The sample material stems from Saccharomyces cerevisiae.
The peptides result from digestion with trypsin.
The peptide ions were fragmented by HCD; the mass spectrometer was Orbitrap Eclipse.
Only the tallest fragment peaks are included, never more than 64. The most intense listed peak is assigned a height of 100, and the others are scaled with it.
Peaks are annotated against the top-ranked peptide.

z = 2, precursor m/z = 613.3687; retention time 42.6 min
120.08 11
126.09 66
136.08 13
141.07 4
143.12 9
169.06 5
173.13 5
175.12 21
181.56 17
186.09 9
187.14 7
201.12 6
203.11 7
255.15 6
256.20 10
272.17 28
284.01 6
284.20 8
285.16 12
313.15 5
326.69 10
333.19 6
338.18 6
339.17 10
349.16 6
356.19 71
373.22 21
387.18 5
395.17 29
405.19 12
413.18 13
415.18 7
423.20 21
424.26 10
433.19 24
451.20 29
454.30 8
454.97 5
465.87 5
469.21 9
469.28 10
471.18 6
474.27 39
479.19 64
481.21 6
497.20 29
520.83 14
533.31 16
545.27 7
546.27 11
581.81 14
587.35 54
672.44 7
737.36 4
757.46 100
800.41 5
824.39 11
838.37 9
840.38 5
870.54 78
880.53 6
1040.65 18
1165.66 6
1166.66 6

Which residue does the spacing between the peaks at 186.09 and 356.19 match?
The separation is 170.10, consistent with lysine (K) with acetylation at residue mass 170.11.

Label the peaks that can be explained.
175.12 [y1 +R]; 272.17 [y2 +P]; 373.22 [y3 +T]; 474.27 [y4 +T]; 587.35 [y5 +L]; 757.46 [y6 +K(+42.01)]; 870.54 [y7 +L]; 1040.65 [y8 +K(+42.01)]; 520.83 [y8^2+]; 186.09 [b2 +AN]; 356.19 [b3 +K(+42.01)]; 469.28 [b4 +L]; 255.15 [y2-17]; 169.06 [b2-17]; 338.18 [b3-18]; 339.17 [b3-17]; 256.20 [internal K(+42.01)L-28]; 284.20 [internal K(+42.01)L]; 285.16 [internal NK(+42.01)]; 454.30 [internal K(+42.01)LK(+42.01)]; 126.09 [immonium K(ac)-17]; 143.12 [immonium K(ac)]

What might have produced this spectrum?
ANK(+42.01)LK(+42.01)LTTPR
ID confidence: highly likely, 90%

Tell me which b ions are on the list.
b2, b3 and b4.

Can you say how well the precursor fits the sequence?
Calc. m/z 613.3668, error +3.1 ppm.

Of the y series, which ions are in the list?
y1, y2, y3, y4, y5, y6, y7 and y8.

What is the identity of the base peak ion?
For m/z 757.46, the assignment is y6: the last 6 residues (KLTTPR), charge 1+.